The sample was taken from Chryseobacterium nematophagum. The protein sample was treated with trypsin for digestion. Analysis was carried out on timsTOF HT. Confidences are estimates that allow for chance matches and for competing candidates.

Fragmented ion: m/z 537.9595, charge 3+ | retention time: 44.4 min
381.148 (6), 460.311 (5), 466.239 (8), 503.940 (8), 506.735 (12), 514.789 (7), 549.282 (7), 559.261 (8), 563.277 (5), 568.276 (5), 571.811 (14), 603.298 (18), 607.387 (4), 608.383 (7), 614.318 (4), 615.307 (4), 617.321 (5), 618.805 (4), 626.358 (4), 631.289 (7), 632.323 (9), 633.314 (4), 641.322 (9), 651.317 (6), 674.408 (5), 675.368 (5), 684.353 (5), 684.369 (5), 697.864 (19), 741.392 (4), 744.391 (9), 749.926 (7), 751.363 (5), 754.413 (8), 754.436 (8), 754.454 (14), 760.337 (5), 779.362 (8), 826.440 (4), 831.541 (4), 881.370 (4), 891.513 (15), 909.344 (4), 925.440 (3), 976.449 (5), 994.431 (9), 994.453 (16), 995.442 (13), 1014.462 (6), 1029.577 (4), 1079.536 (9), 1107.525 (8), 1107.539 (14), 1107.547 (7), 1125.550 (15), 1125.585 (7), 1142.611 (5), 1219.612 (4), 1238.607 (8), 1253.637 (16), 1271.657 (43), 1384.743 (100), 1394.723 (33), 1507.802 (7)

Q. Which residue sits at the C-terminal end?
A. Lysine (K).

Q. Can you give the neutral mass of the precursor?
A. 1610.857 Da. Working: subtract the proton mass 1.00728 from the m/z, then multiply by 3.

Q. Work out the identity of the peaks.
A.
460.311	y4
514.789	y8^2+
568.276	b9-17^2+
571.811	y9^2+
607.387	y5
754.454	y6
891.513	y7
1125.585	y9-17
1142.611	y9
1253.637	y10-18
1271.657	y10
1384.743	y11

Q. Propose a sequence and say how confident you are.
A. NILENHHFFSLIK, confident

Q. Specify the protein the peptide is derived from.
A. Histidine kinase (D1631_08565, A0A3M7TFV6), residues 37 to 49 (shared; other genes: 1).

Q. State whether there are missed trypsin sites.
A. It has none.